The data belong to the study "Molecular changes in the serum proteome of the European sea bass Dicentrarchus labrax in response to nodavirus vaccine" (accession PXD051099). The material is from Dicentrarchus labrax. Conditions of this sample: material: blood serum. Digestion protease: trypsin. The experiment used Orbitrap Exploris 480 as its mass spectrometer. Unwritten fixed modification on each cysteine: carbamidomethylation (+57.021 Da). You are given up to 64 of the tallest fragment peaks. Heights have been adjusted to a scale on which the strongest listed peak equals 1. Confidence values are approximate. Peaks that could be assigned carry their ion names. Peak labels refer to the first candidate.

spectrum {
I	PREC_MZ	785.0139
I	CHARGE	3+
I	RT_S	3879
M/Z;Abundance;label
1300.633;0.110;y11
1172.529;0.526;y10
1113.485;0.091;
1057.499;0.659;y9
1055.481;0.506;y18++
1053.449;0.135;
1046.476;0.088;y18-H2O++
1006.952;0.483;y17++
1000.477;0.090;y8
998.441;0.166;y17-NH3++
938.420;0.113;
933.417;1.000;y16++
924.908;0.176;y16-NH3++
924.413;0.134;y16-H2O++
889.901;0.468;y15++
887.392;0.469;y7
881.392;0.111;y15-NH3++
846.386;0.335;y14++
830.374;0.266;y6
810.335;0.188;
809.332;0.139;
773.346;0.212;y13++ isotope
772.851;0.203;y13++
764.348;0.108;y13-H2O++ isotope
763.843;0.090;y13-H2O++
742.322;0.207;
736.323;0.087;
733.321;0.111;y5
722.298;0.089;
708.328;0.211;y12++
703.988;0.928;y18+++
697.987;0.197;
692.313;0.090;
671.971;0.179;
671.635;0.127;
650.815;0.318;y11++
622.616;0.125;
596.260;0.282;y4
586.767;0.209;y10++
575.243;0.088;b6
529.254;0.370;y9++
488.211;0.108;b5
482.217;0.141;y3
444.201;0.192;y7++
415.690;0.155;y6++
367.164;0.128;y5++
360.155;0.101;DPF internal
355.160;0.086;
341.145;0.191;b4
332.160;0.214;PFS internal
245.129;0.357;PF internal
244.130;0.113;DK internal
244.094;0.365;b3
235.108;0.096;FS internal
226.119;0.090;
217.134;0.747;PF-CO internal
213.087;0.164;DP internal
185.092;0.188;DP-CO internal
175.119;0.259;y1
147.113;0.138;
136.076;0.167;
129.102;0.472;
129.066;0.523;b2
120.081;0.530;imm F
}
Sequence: GADPFSSFEDKDGLGPHNFCR
P(correct): 0.99
Elemental formula: C102H145N29O34S | Precursor mass error: -1.3 ppm | Explained intensity: 83% | Cleavages seen: 18 of 20 | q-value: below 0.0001 | Observed mass: 2352.020 Da